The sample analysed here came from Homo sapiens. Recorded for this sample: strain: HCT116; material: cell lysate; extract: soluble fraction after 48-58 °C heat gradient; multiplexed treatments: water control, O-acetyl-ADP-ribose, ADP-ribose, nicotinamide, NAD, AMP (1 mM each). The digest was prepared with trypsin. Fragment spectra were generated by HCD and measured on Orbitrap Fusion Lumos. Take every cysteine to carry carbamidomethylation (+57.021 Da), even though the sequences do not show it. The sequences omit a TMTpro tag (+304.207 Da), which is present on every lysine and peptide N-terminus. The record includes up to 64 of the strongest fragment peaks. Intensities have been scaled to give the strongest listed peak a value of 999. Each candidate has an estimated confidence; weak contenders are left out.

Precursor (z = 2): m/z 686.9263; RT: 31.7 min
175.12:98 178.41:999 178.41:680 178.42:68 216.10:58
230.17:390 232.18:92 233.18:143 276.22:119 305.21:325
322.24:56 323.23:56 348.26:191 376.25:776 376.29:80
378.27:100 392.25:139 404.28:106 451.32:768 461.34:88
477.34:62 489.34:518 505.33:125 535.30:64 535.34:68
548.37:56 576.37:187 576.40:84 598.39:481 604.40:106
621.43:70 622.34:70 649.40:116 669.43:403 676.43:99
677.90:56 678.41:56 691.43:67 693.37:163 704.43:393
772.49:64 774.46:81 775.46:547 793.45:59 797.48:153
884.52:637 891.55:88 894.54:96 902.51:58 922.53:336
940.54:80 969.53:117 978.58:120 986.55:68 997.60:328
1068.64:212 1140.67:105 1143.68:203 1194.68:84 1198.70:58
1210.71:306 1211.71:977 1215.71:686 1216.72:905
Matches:
- AISQAFK (99%)
Modified residues: only the fixed ones
Chemical formula: C51[13C]14H107N11[15N]4O16
Calculated monoisotopic mass: 1371.8371 Da
Error: +0.7 ppm
Explained intensity: 43%
Backbone bonds with an ion: 6 of 6
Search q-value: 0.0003
Species: Homo sapiens
Measured neutral mass: 1371.838 Da
Peptide ends: one end was not made by the enzyme
Ion assignments:
451.32 y1
598.39 y2
669.43 y3
797.48 y4
884.52 y5
997.60 y6
376.25 b1
489.34 b2
576.37 b3
704.43 b4
775.46 b5
922.53 b6
348.26 a1
461.34 a2
548.37 a3
676.43 a4
894.54 a6
678.41 precursor-NH3++
305.21 whole tag